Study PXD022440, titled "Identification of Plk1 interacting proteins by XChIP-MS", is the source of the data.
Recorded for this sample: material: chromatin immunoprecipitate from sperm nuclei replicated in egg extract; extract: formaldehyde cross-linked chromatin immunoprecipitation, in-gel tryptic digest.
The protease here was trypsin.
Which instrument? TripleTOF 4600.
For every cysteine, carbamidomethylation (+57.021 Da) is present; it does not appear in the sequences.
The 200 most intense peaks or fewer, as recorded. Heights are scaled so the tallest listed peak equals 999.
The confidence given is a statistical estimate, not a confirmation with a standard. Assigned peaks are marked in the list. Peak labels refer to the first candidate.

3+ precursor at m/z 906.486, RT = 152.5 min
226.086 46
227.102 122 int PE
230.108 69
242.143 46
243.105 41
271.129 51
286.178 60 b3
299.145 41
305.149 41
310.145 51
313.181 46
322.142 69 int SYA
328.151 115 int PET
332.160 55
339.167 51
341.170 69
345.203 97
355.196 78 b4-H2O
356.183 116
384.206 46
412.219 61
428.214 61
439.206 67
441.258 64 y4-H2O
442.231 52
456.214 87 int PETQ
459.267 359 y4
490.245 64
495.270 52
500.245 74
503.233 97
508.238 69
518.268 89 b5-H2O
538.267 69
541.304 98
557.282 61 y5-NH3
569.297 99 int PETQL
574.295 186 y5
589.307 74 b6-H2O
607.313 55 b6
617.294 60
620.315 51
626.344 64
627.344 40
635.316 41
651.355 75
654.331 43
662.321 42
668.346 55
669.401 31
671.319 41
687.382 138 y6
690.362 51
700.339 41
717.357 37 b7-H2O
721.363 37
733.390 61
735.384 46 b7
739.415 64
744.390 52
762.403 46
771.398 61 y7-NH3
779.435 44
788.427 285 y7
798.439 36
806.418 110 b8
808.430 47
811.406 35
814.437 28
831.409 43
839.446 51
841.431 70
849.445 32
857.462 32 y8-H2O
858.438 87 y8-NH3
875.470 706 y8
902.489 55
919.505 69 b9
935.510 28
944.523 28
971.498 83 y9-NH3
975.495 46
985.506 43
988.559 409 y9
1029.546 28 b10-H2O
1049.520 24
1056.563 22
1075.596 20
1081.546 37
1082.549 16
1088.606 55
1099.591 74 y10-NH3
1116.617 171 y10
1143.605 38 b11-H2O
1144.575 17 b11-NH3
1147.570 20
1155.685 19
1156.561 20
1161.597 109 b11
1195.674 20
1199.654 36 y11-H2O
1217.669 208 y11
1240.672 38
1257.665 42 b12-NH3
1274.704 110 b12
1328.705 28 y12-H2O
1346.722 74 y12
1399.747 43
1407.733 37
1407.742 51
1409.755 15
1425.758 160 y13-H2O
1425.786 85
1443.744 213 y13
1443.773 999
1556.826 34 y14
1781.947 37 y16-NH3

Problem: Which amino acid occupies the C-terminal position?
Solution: Arginine, written R.

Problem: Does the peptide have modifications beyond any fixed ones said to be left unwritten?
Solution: None.

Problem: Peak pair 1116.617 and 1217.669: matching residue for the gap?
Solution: A gap of 101.052 fits threonine (T), residue mass 101.048.

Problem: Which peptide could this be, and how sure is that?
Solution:
1. SVVSYAQALQNIPETQLSTLDNGLR (99%)

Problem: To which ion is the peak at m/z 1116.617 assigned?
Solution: Identity of m/z 1116.617: y10 - the last 10 residues (QLSTLDNGLR), charge 1+.

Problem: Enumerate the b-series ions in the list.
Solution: b3, b6, b7, b8, b9, b11 and b12.

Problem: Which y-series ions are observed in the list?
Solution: y4, y5, y6, y7, y8, y9, y10, y11, y12, y13 and y14.